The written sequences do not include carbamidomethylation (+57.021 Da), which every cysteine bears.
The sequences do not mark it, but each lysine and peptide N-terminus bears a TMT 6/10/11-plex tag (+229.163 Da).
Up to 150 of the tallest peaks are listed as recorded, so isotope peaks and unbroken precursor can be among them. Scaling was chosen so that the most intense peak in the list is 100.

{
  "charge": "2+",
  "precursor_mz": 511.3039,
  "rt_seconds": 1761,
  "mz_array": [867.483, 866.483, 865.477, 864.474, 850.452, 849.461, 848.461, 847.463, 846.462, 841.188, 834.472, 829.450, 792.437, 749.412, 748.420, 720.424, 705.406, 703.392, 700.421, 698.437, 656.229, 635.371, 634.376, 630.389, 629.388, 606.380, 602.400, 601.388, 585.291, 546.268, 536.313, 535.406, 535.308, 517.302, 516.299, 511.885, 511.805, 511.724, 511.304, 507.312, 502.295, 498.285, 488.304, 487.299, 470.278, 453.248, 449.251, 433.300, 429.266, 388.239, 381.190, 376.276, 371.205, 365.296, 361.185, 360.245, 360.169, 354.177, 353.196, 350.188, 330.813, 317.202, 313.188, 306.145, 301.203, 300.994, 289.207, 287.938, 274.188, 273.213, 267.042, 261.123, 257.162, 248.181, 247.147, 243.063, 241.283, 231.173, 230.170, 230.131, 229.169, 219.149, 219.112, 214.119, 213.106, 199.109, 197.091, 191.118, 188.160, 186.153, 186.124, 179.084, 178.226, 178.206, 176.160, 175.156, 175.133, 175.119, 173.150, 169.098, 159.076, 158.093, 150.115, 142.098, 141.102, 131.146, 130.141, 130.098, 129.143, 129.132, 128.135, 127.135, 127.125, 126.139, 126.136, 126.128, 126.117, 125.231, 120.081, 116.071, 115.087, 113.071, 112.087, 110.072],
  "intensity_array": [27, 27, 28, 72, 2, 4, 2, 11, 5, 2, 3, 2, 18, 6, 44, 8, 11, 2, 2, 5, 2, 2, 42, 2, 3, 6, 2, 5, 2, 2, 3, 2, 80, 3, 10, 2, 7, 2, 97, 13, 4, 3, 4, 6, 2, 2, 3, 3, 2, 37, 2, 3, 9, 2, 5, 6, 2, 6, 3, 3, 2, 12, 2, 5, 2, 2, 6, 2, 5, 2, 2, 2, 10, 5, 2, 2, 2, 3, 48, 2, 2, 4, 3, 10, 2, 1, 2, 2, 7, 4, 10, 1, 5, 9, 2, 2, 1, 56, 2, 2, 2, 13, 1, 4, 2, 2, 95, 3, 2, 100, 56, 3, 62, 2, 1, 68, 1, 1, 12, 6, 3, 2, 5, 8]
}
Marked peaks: 129.13 tag reporter | 511.30 parent(2+) | 130.14 tag reporter | 535.31 b3 | 126.13 tag reporter | 127.13 tag reporter | 128.14 tag reporter | 175.12 y1 | 230.17 intact tag | 748.42 b5 | 634.38 b4 | 388.24 b2 | 507.31 a3 | 158.09 y1-17 | 317.20 b1 | 120.08 Imm-F | 705.41 y6 | 214.12 int VN | 257.16 y2-17 | 186.12 int VN-28 | 371.21 y3-17 | 720.42 a5 | 511.81 parent(2+) isotope | 360.25 a2 | 606.38 a4 | 289.21 a1 | 487.30 y4 | 112.09 Imm-R-17 | 361.19 int FVN | 274.19 y2 | 219.15 int FV-28 | 502.30 parent-18(2+) | 536.31 b3 isotope | 219.11 int AF | 231.17 intact tag isotope | 127.14 tag reporter | 247.15 int FV | 191.12 int AF-28 | 129.14 tag reporter | 313.19 int VNV | 131.15 tag reporter | 126.14 tag reporter | 126.12 tag reporter
Ranking:
1. SAFVNVR, high, 99%
PTMs: only the fixed ones
Molecular formula: C43[13C]4H77N12[15N]O12
Calculated monoisotopic mass: 1020.5919 Da
Explained intensity: 71%
Bonds covered: 6 of 6
Residues whose order the peaks leave open: none

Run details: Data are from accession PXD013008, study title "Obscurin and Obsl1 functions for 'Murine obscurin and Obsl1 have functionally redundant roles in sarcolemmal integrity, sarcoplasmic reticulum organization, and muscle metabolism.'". The sample analysed here came from Mus musculus. The peptides result from digestion with trypsin. Run on LTQ Orbitrap Elite, fragmented with HCD.